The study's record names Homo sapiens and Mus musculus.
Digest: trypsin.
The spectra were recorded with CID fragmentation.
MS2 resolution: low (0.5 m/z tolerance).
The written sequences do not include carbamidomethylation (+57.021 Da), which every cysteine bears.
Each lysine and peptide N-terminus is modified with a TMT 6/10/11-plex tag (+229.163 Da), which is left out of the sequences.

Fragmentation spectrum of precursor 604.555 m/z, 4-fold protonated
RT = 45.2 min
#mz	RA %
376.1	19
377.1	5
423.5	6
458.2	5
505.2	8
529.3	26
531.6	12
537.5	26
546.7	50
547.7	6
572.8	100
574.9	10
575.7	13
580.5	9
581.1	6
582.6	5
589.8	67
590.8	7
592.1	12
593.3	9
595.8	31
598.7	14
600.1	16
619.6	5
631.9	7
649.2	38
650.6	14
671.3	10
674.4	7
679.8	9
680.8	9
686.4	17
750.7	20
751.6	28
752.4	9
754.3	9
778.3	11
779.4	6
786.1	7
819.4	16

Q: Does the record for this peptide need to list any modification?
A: None to report.

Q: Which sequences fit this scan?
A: ECLGRPDSLNEHEGSEK
Conf.: confident
Other contenders: nothing close

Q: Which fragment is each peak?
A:
376.1	y1
377.1	y1 isotope
458.2	y6++
505.2	y2
529.3	b7++
546.7	b12+++
572.8	b8++
589.8	b13+++
592.1	y3
600.1	prec-H2O++++
649.2	y4
679.8	y10++
686.4	b10++ or y16+++
750.7	b11++
778.3	y5
779.4	y5 isotope
786.1	y12++
819.4	b12++

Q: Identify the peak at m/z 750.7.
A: That's b11++ at m/z 750.7, in other words the first 11 residues (ECLGRPDSLNE), charge 2+.

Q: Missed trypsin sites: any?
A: No.